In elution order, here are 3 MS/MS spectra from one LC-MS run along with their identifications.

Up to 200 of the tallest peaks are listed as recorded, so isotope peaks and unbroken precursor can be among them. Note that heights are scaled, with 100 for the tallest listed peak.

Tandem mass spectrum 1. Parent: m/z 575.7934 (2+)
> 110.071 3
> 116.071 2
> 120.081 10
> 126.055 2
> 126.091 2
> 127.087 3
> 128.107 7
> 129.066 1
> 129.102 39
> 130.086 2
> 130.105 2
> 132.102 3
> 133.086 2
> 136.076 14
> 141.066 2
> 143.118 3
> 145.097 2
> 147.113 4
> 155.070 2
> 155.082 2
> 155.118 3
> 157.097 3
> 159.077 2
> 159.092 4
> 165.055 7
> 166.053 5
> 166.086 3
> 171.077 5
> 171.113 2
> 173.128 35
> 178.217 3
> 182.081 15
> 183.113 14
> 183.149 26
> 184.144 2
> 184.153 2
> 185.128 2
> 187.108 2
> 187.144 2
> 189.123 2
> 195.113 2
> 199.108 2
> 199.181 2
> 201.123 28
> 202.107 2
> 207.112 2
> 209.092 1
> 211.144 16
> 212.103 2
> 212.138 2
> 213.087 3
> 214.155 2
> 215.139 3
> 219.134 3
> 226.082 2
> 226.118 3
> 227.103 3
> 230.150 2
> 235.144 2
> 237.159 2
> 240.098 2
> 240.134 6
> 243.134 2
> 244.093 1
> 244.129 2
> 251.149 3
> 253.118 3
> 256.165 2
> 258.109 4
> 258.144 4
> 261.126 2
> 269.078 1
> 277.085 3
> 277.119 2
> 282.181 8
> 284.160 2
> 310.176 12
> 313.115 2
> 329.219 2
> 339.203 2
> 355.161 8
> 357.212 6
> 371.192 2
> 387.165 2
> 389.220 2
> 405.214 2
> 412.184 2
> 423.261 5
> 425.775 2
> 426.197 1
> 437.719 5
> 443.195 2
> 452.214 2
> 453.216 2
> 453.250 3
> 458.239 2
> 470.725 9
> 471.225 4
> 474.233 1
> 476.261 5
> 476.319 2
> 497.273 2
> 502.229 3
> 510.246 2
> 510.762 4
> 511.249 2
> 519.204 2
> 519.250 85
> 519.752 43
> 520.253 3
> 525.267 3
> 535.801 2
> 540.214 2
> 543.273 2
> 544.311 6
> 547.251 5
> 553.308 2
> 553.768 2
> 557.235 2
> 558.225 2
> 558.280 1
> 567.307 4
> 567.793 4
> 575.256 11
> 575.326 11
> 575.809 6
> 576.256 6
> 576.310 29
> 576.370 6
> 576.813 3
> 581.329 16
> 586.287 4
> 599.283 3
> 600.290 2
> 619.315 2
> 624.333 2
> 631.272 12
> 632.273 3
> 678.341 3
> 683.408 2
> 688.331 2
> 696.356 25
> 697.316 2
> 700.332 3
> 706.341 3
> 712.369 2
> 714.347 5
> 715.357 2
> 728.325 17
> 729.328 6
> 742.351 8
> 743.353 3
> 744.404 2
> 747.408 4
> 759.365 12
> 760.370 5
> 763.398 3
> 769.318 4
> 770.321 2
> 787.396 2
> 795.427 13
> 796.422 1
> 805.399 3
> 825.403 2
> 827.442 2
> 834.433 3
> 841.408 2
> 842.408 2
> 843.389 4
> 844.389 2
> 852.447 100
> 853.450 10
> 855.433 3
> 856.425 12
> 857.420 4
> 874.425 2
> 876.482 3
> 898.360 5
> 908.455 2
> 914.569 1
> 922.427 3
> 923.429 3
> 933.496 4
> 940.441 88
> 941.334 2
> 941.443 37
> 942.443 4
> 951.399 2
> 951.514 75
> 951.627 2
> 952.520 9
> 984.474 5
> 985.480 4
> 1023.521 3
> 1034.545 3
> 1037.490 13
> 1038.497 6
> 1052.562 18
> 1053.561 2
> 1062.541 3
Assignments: 182.081 [y1+], 310.176 [y2+], 586.287 [y4+], 714.347 [y5+], 843.389 [y6+], 940.441 [y7+], 470.725 [y7++], 1037.490 [y8+], 519.250 [y8++], 211.144 [b2+], 712.369 [b6+], 841.408 [b7+], 697.316 [y5-NH3+], 922.427 [y7-H2O+], 510.246 [y8-H2O++], 183.149 [a2+], 355.161 [internal-PEQ], 405.214 [internal-FEK], 452.214 [internal-PPEQ], 502.229 [internal-PEQF], 599.283 [internal-PPEQF], 631.272 [internal-PEQFE], 728.325 [internal-PPEQFE], 759.365 [internal-PEQFEK], 120.081 [immonium F], 136.076 [immonium Y], 184.153 [a2+ 13C], 471.225 [y7++ 13C], 519.752 [y8++ 13C], 520.253 [y8++ 13C2], 600.290 [internal-PPEQF 13C], 632.273 [internal-PEQFE 13C], 715.357 [y5+ 13C], 729.328 [internal-PPEQFE 13C], 760.370 [internal-PEQFEK 13C], 842.408 [b7+ 13C], 844.389 [y6+ 13C], 923.429 [y7-H2O+ 13C], 941.443 [y7+ 13C], 942.443 [y7+ 13C2], 1038.497 [y8+ 13C]
Likeliest peptide: LPPEQFEKY [very high]
Calculated mass: 1149.5706 Da | Cleavages seen: 8 of 8 | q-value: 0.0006

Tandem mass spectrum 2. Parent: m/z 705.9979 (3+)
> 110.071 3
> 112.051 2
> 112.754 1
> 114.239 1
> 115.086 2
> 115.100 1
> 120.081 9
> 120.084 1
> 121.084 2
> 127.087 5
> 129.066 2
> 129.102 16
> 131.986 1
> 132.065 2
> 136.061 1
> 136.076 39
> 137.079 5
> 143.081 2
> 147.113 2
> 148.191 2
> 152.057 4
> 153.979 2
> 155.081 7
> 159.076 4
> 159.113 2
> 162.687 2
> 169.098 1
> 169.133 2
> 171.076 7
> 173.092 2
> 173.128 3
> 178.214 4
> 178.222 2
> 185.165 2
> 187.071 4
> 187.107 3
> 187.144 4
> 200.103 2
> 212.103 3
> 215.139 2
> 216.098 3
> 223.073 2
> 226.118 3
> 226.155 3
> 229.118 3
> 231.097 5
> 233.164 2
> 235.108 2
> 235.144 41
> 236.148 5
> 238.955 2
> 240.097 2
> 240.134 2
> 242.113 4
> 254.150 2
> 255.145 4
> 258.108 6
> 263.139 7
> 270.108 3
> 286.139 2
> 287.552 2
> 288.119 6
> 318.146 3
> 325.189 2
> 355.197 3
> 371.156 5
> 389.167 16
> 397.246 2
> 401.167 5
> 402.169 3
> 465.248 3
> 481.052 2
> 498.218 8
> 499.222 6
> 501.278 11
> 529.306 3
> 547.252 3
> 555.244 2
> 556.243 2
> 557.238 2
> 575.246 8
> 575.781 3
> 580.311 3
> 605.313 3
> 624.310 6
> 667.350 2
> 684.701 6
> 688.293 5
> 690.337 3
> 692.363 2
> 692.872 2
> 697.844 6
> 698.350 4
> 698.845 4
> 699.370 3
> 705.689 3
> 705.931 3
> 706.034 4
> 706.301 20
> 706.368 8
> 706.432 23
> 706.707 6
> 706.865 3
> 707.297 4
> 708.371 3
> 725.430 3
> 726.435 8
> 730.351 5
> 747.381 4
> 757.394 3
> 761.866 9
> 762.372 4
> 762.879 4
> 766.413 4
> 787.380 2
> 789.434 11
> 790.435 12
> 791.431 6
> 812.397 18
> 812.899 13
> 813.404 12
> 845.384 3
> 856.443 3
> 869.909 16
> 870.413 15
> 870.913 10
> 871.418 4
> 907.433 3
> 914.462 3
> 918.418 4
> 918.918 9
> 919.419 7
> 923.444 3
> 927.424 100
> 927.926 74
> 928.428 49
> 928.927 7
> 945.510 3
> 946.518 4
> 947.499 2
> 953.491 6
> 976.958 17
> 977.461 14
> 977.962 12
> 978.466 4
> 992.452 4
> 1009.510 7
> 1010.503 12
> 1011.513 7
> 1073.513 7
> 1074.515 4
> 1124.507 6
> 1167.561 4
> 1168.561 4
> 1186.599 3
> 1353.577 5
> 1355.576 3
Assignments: 501.278 [y5+], 730.351 [y7+], 992.452 [y9+], 624.310 [y11++], 697.844 [y12++], 761.866 [y13++], 812.397 [y14++], 869.909 [y15++], 927.424 [y16++], 976.958 [y17++], 263.139 [b2+], 255.145 [y2-NH3+], 918.418 [y16-H2O++], 918.918 [y16-NH3++], 235.144 [a2+], 115.086 [internal-AA-CO], 143.081 [internal-AA], 159.076 [internal-AS], 187.071 [internal-DA], 258.108 [internal-DAA], 120.081 [immonium F], 136.076 [immonium Y], 121.084 [immonium F 13C], 137.079 [immonium Y 13C], 236.148 [a2+ 13C], 698.350 [y12++ 13C], 762.372 [y13++ 13C], 762.879 [y13++ 13C2], 812.899 [y14++ 13C], 813.404 [y14++ 13C2], 870.413 [y15++ 13C], 870.913 [y15++ 13C2], 871.418 [y15++ 13C3], 919.419 [y16-NH3++ 13C], 927.926 [y16++ 13C], 928.428 [y16++ 13C2], 928.927 [y16++ 13C3], 977.461 [y17++ 13C], 977.962 [y17++ 13C2], 978.466 [y17++ 13C3]
Likeliest peptide: YVDDTQFVRFDNDAASPR [very high]
Calculated mass: 2114.9657 Da | Cleavages seen: 10 of 17 | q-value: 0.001

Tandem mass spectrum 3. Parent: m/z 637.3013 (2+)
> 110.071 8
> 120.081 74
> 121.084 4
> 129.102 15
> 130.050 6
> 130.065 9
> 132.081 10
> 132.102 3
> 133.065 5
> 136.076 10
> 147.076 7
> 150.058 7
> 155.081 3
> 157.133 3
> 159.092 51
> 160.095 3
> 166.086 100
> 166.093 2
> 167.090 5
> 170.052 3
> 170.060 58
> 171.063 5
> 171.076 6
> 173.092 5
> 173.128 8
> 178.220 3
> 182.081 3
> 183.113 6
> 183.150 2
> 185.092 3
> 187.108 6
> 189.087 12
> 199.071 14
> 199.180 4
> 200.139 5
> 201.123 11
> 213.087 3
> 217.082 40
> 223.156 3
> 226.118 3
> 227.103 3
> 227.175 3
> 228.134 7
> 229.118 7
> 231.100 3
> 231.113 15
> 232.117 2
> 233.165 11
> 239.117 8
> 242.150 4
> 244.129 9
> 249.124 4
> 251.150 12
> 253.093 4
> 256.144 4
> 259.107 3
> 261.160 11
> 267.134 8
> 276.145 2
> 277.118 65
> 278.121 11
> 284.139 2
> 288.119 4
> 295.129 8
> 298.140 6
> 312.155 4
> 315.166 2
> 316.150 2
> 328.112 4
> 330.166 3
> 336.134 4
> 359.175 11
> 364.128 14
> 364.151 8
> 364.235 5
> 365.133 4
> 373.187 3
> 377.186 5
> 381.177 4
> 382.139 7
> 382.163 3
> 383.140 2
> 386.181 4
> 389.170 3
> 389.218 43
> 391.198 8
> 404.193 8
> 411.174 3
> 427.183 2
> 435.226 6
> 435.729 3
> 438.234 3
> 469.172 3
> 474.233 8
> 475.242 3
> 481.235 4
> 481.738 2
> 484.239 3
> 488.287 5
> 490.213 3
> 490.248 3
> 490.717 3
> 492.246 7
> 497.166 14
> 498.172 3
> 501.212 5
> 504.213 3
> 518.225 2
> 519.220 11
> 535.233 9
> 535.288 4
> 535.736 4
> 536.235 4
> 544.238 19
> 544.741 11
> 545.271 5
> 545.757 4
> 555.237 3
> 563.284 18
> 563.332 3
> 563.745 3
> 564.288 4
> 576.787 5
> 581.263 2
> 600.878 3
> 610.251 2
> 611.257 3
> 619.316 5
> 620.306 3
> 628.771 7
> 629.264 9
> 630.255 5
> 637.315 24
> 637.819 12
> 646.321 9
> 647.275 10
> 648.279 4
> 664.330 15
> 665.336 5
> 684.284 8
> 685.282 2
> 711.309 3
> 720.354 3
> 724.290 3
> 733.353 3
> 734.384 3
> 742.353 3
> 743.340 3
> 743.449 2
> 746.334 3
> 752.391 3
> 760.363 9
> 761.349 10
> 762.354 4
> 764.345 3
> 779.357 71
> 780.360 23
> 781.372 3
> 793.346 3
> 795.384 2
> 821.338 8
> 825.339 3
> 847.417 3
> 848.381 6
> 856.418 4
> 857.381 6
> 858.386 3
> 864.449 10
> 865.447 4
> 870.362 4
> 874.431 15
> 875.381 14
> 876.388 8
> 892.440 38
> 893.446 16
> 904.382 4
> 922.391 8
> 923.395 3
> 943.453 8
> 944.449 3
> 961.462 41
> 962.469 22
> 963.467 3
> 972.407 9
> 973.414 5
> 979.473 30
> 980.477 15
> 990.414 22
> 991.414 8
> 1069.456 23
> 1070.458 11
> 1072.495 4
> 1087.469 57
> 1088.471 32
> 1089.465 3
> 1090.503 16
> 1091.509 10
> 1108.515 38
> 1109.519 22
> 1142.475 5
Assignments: 166.086 [y1+], 295.129 [y2+], 382.163 [y3+], 244.129 [b2+], 391.198 [b3+], 492.246 [b4+], 563.284 [b5+], 664.330 [b6+], 779.357 [b7+], 892.440 [b8+], 979.473 [b9+], 1108.515 [b10+], 277.118 [y2-H2O+], 364.151 [y3-H2O+], 764.345 [y7-H2O+], 226.118 [b2-H2O+], 227.103 [b2-NH3+], 373.187 [b3-H2O+], 474.233 [b4-H2O+], 545.271 [b5-H2O+], 646.321 [b6-H2O+], 761.349 [b7-H2O+], 381.177 [b7-H2O++], 874.431 [b8-H2O+], 961.462 [b9-H2O+], 481.235 [b9-H2O++], 1090.503 [b10-H2O+], 545.757 [b10-H2O++], 535.288 [a5+], 864.449 [a8+], 155.081 [internal-TA-H2O], 173.092 [internal-TA], 173.128 [internal-LS-CO], 183.113 [internal-LS-H2O], 189.087 [internal-TD-CO], 199.071 [internal-TD-H2O], 201.123 [internal-LS], 217.082 [internal-TD], 229.118 [internal-DL], 231.113 [internal-FT-H2O], 249.124 [internal-FT], 288.119 [internal-ATD], 298.140 [internal-DLS-H2O], 312.155 [internal-TDL-H2O], 316.150 [internal-DLS], 330.166 [internal-TDL], 120.081 [immonium F], 121.084 [immonium F 13C], 167.090 [y1+ 13C], 232.117 [internal-FT-H2O 13C], 278.121 [y2-H2O+ 13C], 481.738 [b9-H2O++ 13C], 564.288 [b5+ 13C], 665.336 [b6+ 13C], 762.354 [b7-H2O+ 13C], 780.360 [b7+ 13C], 865.447 [a8+ 13C], 893.446 [b8+ 13C], 962.469 [b9-H2O+ 13C], 963.467 [b9-H2O+ 13C2], 980.477 [b9+ 13C], 1091.509 [b10-H2O+ 13C], 1109.519 [b10+ 13C]
Likeliest peptide: KDFTATDLSEF [very high]
Calculated mass: 1272.5874 Da | Cleavages seen: 9 of 10 | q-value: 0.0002

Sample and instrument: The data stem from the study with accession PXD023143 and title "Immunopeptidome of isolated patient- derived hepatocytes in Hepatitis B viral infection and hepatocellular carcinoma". The sample was obtained from Homo sapiens. Recorded for this sample: extract: HLA-I bound peptides (immunoprecipitation). No enzymatic digestion preceded the measurement of these peptides. The instrument in this experiment was Orbitrap Fusion Lumos; ions were fragmented by HCD.